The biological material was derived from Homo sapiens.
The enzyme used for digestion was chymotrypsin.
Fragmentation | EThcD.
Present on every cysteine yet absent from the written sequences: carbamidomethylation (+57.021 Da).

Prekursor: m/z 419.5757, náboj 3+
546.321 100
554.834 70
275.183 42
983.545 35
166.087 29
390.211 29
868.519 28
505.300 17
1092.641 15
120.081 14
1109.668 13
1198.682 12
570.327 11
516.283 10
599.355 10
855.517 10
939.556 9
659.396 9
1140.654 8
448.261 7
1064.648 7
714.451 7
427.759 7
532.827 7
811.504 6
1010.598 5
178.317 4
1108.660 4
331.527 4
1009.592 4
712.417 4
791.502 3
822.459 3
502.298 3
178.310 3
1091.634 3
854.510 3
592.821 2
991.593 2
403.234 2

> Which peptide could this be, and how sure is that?
TRDRLVPGPVF (confident, 99%)

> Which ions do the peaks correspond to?
y(1) at 166.087, y(5) at 516.283, z(7) at 712.417, z(8) at 868.519, z(9) at 983.545, z(10)++ at 570.327, b(8)++ at 448.261, b(10) at 1091.634, c(2) at 275.183, c(3) at 390.211, c(5) at 659.396, c(7) at 855.517, c(9) at 1009.592, c(9)++ at 505.300, c(10) at 1108.660, c(10)++ at 554.834, z(10)+H at 1140.654, c(7)-H at 854.510, immonium F at 120.081